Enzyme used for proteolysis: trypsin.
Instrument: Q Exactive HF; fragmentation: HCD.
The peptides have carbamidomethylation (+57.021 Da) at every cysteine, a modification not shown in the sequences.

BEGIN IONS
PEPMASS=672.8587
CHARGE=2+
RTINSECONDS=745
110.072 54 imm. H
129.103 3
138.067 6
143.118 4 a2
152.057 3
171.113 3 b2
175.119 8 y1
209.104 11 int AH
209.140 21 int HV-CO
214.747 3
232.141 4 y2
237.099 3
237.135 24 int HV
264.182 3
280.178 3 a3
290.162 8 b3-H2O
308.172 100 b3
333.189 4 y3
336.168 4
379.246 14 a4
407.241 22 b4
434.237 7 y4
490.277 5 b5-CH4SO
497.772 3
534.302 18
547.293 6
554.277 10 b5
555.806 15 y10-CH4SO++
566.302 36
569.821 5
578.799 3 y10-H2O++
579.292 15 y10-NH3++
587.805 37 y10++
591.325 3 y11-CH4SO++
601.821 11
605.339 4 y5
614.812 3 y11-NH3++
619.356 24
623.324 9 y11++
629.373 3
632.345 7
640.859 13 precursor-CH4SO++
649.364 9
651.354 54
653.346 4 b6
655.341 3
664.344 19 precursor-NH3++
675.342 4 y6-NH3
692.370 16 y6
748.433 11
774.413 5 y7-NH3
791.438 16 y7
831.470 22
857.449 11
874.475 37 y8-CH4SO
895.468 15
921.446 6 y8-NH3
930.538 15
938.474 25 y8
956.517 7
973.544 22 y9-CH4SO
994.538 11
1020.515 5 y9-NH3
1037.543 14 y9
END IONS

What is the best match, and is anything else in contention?
  VAHVM[+15.9949]VSK[+43.0058]TTGR | 0.90

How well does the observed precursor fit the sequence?
Using the theoretical m/z of 672.8563, one obtains an error of +3.6 ppm.

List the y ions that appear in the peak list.
y1, y2, y3, y4, y5, y6, y7, y8, y9, y10 and y11.